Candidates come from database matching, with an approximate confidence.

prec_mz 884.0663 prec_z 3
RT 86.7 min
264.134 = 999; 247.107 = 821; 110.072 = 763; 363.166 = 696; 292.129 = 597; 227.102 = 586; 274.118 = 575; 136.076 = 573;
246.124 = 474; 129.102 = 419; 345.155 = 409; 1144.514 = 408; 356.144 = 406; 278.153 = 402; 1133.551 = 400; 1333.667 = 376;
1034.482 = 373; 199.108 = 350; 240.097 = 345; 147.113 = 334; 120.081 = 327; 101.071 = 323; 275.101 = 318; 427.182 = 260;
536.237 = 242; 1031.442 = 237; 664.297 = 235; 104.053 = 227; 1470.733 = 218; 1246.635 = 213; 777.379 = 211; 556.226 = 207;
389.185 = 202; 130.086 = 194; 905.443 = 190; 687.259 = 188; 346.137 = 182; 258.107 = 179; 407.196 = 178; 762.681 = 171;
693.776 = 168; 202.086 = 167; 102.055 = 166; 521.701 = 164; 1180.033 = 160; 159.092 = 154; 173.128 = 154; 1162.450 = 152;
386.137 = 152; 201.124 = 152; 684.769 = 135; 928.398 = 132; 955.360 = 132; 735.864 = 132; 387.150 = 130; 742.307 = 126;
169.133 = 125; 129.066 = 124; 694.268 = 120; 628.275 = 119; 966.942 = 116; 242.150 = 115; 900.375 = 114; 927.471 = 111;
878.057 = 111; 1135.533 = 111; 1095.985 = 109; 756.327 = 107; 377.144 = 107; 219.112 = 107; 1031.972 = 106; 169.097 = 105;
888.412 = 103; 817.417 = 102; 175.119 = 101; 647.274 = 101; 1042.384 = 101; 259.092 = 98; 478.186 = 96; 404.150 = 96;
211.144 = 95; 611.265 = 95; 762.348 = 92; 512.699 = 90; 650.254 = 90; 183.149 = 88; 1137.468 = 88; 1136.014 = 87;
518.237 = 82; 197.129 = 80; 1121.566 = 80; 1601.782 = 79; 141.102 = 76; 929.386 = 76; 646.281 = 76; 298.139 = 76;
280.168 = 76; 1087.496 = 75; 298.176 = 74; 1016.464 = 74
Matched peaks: a1+ (101.071) | Imm-E (102.055) | Imm-M (104.053) | Imm-H (110.072) | y1-H2O+ (129.102) | y1-NH3+ (130.086) | Imm-Y (136.076) | int(AP-CO) (141.102) | y1+ (147.113) | int(AP) (169.097) | int(SI-CO) (173.128) | int(PE-CO) (199.108) | int(SI) (201.124) | int(PE) (227.102) | int(EQ-H2O) (240.097) | int(QL) (242.150) | int(EQ) (258.107) | int(EE) (259.092) | a2+ (264.134) | b2-H2O+ (274.118) | b2-NH3+ (275.101) | y2+ (278.153) | b2+ (292.129) | int(APE) (298.139) | b3-H2O+ (345.155) | b3-NH3+ (346.137) | int(PEE) (356.144) | b3+ (363.166) | int(QEE) (387.150) | y3-H2O+ (389.185) | y3+ (407.196) | int(APEE) (427.182) | y4+ (536.237) | int(PEEAE) (556.226) | y5-H2O+ (646.281) | y5-NH3+ (647.274) | b11-H2O++ (650.254) | y5+ (664.297) | b12-H2O++ (693.776) | b12-NH3++ (694.268) | y12++ (735.864) | y6+ (777.379) | prec-H2O+++ (878.057) | y7-NH3+ (888.412) | b8-H2O+ (900.375) | y7+ (905.443) | b16-H2O++ (928.398) | y16++ (966.942) | y8-H2O+ (1016.464) | y8+ (1034.482) | y18++ (1095.985) | y9+ (1133.551) | y19++ (1144.514) | b10-H2O+ (1162.450) | y20++ (1180.033) | y10+ (1246.635) | y11+ (1333.667) | y12+ (1470.733)
Candidates:
* QYAPEEAEMMHSIVEQLQEEMK (prob. 0.99)
Modifications: none | Calculated mass: 2649.1761 Da | Share of listed intensity explained: 72% | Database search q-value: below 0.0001 | Organism: Drosophila melanogaster | Measured neutral mass: 2649.177 Da

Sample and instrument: The sample under study is from Drosophila melanogaster. Protein cleavage by trypsin. Peptides were fragmented with HCD and the spectra were recorded on Q Exactive.